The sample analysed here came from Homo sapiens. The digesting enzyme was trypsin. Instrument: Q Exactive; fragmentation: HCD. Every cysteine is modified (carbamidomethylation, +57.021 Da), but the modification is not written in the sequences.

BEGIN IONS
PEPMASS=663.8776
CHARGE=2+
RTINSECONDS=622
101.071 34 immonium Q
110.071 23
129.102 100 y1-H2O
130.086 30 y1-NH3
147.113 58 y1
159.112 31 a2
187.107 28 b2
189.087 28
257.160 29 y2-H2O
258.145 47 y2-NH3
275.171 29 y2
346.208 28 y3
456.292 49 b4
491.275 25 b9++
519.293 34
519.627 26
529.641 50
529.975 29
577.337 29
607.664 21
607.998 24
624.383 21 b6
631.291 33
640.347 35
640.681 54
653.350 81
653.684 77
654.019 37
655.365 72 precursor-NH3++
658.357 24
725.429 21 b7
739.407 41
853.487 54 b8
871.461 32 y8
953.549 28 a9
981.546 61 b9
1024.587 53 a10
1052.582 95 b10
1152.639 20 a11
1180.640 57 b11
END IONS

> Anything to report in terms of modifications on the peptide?
No.

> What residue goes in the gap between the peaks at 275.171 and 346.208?
With a residue mass of 71.037, alanine (A) matches the gap of 71.037.

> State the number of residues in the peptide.
Number of residues: 12.

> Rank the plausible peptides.
* SVIRPATQQAQK | very strong, 99%

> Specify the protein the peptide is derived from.
Isoform Beta of cGMP-dependent protein kinase 1 (PRKG1, Q13976-2), residues 51 to 62.

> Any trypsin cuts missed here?
Missed cleavages: none.